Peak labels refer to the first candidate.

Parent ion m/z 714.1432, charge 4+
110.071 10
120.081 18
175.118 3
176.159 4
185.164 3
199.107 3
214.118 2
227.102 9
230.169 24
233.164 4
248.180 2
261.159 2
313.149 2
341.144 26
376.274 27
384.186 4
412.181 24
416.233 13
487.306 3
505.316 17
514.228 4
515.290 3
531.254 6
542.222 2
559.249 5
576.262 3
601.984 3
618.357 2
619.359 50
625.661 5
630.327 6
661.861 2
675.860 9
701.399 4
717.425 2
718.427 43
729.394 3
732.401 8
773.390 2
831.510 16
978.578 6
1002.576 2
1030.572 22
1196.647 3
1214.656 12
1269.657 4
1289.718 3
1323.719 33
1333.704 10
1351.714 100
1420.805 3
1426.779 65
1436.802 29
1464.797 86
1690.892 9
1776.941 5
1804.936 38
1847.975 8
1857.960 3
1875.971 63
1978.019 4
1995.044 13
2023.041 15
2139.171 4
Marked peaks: 1351.714 is b8, 1464.797 is b9, 1875.971 is b13, 619.359 is y3, 718.427 is y4, 1804.936 is b12, 1323.719 is a8, 1436.802 is a9, 376.274 is y1, 341.144 is int(PEN), 230.169 is whole tag, 412.181 is int(PENA), 1030.572 is b5, 120.081 is immonium F, 505.316 is y2, 831.510 is y5, 2023.041 is b14, 1995.044 is a14, 416.233 is b2, 1214.656 is b7, 1333.704 is b8-H2O, 110.071 is immonium H, 227.102 is int(PE), 1690.892 is b11, 1847.975 is a13, 978.578 is y6, 1776.941 is a12, 559.249 is int(PENAF), 701.399 is y4-NH3, 233.164 is int(FI-CO), 199.107 is int(PE-CO), 487.306 is y2-H2O, 576.262 is b3, 1857.960 is b13-H2O, 1196.647 is b7-H2O, 1002.576 is a5, 261.159 is int(FI), 214.118 is int(VN)
Candidate peptides:
  [+229.1629]-ADC[+57.0215]PK[+229.1629]PSHIPENAFIVNEK[+229.1629] (0.99)
Modified residues: a TMT 6/10/11-plex tag on the N-terminus, carbamidomethylation on C3, a TMT 6/10/11-plex tag on K5 and a TMT 6/10/11-plex tag on K19
Calculated monoisotopic mass: 2852.5463 Da
Source protein: Sushi domain-containing protein (NEMVEDRAFT_v1g20002, A7SIF8)
Position in protein: 151-169
Measured neutral mass: 2852.544 Da
Peptide ends: one end was not made by the enzyme
Stretches of unproven order: A1-D2, P4-K5, P6-S7, P10-E11

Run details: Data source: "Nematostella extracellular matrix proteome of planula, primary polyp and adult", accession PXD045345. Species of origin: Nematostella vectensis. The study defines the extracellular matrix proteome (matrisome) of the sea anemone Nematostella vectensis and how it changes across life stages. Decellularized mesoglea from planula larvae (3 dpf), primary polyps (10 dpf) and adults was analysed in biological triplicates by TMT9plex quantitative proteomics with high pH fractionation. Sample details: material: decellularized mesoglea (extracellular matrix). The enzyme used for digestion was trypsin. Acquisition instrument: Q Exactive.